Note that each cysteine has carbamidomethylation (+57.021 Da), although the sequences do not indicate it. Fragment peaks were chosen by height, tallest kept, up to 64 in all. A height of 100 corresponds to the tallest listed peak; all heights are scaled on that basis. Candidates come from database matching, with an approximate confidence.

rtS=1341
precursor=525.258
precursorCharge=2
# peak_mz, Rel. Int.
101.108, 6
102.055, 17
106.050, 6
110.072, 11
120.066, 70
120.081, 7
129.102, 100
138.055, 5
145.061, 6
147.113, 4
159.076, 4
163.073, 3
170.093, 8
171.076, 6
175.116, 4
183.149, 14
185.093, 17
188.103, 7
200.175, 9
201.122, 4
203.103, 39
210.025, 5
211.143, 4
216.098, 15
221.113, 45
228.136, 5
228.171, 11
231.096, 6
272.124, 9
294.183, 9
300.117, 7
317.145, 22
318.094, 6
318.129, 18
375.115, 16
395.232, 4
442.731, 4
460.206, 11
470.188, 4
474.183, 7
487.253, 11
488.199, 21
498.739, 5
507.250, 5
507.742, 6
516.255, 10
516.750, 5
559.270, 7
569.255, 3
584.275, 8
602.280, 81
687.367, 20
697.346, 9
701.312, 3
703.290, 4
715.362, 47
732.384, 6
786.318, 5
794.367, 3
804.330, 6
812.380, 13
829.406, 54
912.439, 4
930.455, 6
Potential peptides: {"KVGSDDLNTT": "very strong"}
Elemental formula: C42H72N12O19
Monoisotopic mass: 1048.5037 Da
Intensity explained: 63%
Cleavages seen: 6 of 9
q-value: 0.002
Protein match: Serine-repeat antigen protein 6 (SERA6, Q9TY96)
Protein positions: 67-76
Precursor neutral mass: 1048.501 Da
Specificity: one end was not made by the enzyme
Residues whose order the peaks leave open: K1-V2, G3-D5
Peaks accounted for: a1 = 101.11 | y1-H2O = 102.06 | y1 = 120.07 | int GS = 145.06 | int NT-CO = 188.10 | a2 = 200.18 | y2-H2O = 203.10 | b2-NH3 = 211.14 | int NT = 216.10 | y2 = 221.11 | int LN = 228.14 | b2 = 228.17 | y3-H2O = 317.15 | int SDD = 318.09 | y3-NH3 = 318.13 | int GSDD = 375.12 | b5 = 487.25 | prec-H2O^2 = 516.26 | prec-NH3^2 = 516.75 | b6 = 602.28 | a7 = 687.37 | b7-H2O = 697.35 | b7 = 715.36 | y8-H2O = 804.33 | b8-NH3 = 812.38 | b8 = 829.41 | b9-H2O = 912.44 | b9 = 930.46

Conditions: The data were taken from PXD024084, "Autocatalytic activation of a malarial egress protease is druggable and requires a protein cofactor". The material is from Plasmodium falciparum 3D7. Recorded for this sample: material: schizonts (in human erythrocytes); extract: anti-HA immunoprecipitate, SDS-PAGE gel band; fraction: gel band C. Digested with trypsin. MS/MS on Orbitrap Fusion Lumos, fragmentation by HCD.